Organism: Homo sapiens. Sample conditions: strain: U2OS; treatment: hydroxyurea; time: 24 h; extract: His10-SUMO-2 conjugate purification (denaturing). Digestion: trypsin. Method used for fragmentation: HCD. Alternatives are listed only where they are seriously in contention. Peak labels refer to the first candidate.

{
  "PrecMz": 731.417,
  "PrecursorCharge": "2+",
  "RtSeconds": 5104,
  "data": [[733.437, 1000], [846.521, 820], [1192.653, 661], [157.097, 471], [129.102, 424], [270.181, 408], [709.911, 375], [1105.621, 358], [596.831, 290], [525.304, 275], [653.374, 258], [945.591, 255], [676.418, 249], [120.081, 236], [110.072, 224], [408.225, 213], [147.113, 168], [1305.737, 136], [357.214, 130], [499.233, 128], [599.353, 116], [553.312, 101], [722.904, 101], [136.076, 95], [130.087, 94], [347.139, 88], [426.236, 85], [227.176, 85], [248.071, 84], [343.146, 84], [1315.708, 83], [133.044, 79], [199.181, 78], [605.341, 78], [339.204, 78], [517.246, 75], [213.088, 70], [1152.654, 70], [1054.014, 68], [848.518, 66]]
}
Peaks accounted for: y(1) +K = 147.11; y(5) = 676.42; y(6) +G = 733.44; y(7) +L = 846.52; y(8) +V = 945.59; y(9) +C[Carbamidomethyl] = 1105.62; y(9)^2 = 553.31; y(10) +S = 1192.65; y(10)^2 = 596.83; y(11) +L = 1305.74; y(11)^2 = 653.37; b(1) +[Carbamyl]-L = 157.10; b(2) +L = 270.18; b(3) +S = 357.21; b(4) +C[Carbamidomethyl] = 517.25; b(10) = 1152.65; y(1)-NH3 = 130.09; b(3)-H2O = 339.20; b(4)-H2O = 499.23; a(1) = 129.10; p-NH3^2 = 722.90; int SC[Carbamidomethyl] = 248.07; int SC[Carbamidomethyl]V = 347.14; imm(C(cam)) = 133.04; imm(Y) = 136.08
Possible sequences:
- [Carbamyl]-LLSC[Carbamidomethyl]VLGPRLYK - 99%
Molecular formula: C66H112N18O17S; Monoisotopic mass: 1460.8174 Da; Backbone bonds with an ion: 9 of 11; Source protein: Phosphatidylserine lipase ABHD16A (ABHD16A, O95870); Neutral mass: 1460.819 Da; Stretches of unproven order: P8-L10